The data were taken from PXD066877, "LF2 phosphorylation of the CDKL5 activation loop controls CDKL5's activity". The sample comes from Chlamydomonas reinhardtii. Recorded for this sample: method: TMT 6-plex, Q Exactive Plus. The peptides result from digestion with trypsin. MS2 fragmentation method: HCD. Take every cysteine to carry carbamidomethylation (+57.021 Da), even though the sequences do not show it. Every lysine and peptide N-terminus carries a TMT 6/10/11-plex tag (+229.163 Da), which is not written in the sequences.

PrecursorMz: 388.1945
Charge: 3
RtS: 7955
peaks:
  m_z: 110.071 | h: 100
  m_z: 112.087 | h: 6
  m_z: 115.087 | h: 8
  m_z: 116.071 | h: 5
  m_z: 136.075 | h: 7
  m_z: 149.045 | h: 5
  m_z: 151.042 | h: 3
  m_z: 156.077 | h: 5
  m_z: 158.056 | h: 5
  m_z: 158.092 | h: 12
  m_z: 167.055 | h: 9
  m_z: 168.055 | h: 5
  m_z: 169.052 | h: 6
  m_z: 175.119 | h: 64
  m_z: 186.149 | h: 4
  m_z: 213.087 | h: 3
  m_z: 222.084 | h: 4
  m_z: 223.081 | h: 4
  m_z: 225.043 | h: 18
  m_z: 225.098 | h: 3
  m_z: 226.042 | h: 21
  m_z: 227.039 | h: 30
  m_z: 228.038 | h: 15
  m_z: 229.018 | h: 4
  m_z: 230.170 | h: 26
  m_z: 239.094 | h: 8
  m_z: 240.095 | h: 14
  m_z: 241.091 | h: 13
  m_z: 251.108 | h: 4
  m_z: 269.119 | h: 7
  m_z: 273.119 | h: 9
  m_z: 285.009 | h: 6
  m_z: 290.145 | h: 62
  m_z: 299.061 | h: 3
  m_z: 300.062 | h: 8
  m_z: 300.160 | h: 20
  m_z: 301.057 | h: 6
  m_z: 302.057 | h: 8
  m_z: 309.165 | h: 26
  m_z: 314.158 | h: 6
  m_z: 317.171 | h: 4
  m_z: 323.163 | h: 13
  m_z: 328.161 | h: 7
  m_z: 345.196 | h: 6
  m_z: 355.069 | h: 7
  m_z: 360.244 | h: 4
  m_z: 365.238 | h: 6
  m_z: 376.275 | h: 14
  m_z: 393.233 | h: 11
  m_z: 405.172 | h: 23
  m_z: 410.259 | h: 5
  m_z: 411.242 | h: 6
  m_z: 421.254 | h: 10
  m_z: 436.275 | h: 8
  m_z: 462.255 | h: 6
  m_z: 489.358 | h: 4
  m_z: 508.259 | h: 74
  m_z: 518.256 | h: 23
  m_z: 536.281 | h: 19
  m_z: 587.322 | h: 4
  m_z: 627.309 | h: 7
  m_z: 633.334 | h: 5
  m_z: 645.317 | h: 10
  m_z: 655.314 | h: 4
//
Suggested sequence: YN[Deamidated]HLDDR - 0.99
Mods: deamidation on N2 | Molecular formula: C47[13C]4H76N13[15N]O17 | Calculated mass: 1161.5617 Da | Explained intensity: 55% | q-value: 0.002 | Neutral mass: 1161.562 Da | Order not shown by the fragments: none
Assigned peaks: H immonium 110.071 | b_2 508.259 | y_1 175.119 | y_2 290.145 | intact tag 230.170 | y_3 405.172 | y_4 518.256 | b_3++ 323.163 | y_1-NH3 158.092 | b_1 393.233 | b_3 645.317 | y_2-NH3 273.119 | b_3-H2O 627.309 | y_5++ 328.161 | Y immonium 136.075 | b_3-H2O++ 314.158 | R-NH3 immonium 112.087 | a_1 365.238 | y_5 655.314